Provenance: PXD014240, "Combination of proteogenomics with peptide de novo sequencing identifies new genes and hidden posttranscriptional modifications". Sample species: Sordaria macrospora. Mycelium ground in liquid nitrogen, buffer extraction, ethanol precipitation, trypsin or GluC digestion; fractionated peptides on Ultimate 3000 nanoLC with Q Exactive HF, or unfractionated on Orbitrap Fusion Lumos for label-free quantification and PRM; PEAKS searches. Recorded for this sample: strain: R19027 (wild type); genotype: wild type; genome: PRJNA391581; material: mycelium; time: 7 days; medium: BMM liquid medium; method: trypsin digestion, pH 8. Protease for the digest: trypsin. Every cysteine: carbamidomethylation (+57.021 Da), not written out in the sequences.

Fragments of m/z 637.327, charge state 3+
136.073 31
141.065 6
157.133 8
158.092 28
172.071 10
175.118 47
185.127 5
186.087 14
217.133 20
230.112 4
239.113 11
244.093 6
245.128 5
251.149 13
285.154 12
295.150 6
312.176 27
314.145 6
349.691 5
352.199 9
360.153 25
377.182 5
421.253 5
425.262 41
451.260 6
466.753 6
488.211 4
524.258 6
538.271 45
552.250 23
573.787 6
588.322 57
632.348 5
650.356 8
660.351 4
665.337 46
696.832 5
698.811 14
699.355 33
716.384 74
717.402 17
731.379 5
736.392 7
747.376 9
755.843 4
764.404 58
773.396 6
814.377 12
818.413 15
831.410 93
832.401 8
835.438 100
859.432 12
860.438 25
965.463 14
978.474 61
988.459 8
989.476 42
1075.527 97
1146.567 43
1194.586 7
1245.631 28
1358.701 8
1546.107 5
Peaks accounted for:
m/z 175.12: y1 +R
m/z 312.18: y2 +H
m/z 425.26: y3 +L
m/z 588.32: y4 +Y
m/z 716.38: y5 +Q
m/z 831.41: y6 +D
m/z 978.47: y7 +F
m/z 1075.53: y8 +P
m/z 538.27: y8++
m/z 1146.57: y9 +A
m/z 573.79: y9++
m/z 1245.63: y10 +V
m/z 1358.70: y11 +L
m/z 186.09: b2 +NA
m/z 314.15: b3 +Q
m/z 552.25: b5 +TH
m/z 665.34: b6 +L
m/z 764.40: b7 +V
m/z 835.44: b8 +A
m/z 466.75: b9++ +P
m/z 1194.59: b11 +FD
m/z 295.15: y2-NH3
m/z 699.36: y5-NH3
m/z 814.38: y6-NH3
m/z 747.38: b7-NH3
m/z 818.41: b8-NH3
m/z 859.43: b15-H2O++
m/z 158.09: a2
m/z 524.26: a5
m/z 217.13: int(PF-CO)
m/z 230.11: int(QT)
m/z 239.11: int(TH)
m/z 244.09: int(DQ)
m/z 245.13: int(PF)
m/z 251.15: int(HL)
m/z 352.20: int(THL)
m/z 360.15: int(PFD)
m/z 421.25: int(HLVA)
m/z 488.21: int(PFDQ)
Assignment: NAQTHLVAPFDQYLHR, 99%
Elemental formula: C86H128N26O24 | Monoisotopic mass: 1908.9595 Da | Explained intensity: 81% | Bonds covered: 13 of 15 | Source protein: Glucose-6-phosphate isomerase (SMACR_00816, A0A8S9A3C7) | Position in protein: 344-359 | Species: Sordaria macrospora | Measured neutral mass: 1908.959 Da | Cleavage: one end was not made by the enzyme | Order not shown by the fragments: N1-A2, T4-H5